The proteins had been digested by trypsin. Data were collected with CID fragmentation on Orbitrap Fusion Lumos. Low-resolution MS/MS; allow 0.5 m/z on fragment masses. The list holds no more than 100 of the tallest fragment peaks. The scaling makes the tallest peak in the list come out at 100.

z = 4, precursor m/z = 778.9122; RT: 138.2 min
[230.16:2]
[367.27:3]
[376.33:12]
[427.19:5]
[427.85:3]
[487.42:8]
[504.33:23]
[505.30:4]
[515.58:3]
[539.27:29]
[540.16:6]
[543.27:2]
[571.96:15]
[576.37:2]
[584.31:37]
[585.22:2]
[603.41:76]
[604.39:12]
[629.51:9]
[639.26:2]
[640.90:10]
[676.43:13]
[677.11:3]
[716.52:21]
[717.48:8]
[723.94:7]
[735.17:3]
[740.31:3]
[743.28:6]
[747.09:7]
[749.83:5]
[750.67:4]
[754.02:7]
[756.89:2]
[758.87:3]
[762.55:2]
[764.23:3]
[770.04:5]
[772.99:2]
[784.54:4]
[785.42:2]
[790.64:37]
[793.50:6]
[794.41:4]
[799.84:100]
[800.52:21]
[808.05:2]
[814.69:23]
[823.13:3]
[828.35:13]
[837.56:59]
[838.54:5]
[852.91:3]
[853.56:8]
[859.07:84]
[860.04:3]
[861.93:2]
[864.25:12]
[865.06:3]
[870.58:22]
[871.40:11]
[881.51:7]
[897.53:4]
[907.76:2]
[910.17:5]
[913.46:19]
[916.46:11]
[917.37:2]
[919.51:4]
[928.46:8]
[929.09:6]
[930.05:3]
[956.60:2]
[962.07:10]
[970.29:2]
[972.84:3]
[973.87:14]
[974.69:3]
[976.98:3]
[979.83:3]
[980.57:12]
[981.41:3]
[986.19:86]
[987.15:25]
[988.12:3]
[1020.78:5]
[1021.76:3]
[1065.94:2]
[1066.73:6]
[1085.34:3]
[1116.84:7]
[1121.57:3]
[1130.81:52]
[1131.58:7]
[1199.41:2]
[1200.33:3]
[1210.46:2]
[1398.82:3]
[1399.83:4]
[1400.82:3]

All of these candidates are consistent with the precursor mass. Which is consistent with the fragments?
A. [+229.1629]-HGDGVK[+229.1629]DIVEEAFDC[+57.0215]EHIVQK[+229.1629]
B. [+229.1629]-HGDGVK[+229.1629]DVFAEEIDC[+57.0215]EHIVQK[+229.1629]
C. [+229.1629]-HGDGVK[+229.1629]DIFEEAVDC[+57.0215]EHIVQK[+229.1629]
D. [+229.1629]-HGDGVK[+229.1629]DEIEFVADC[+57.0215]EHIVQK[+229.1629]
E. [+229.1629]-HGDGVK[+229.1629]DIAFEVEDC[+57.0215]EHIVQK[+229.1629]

E, peptide [+229.1629]-HGDGVK[+229.1629]DIAFEVEDC[+57.0215]EHIVQK[+229.1629].

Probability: 0.99
Fragment ions:
367.27: b1
376.33: y1
504.33: y2
505.30: y2 isotope
539.27: b3
540.16: b3 isotope
571.96: y7++
584.31: b7++
603.41: y3
604.39: y3 isotope
629.51: y8++
640.90: b8++
676.43: b9++
716.52: y4
717.48: y4 isotope
799.84: b17+++
808.05: y11++
814.69: b11++
837.56: b18+++
853.56: y5
859.07: y18+++
864.25: b12++
870.58: b19+++
881.51: y12++
913.46: b20+++
916.46: y20+++
928.46: b13++
973.87: y14++
986.19: b14++
1130.81: b16++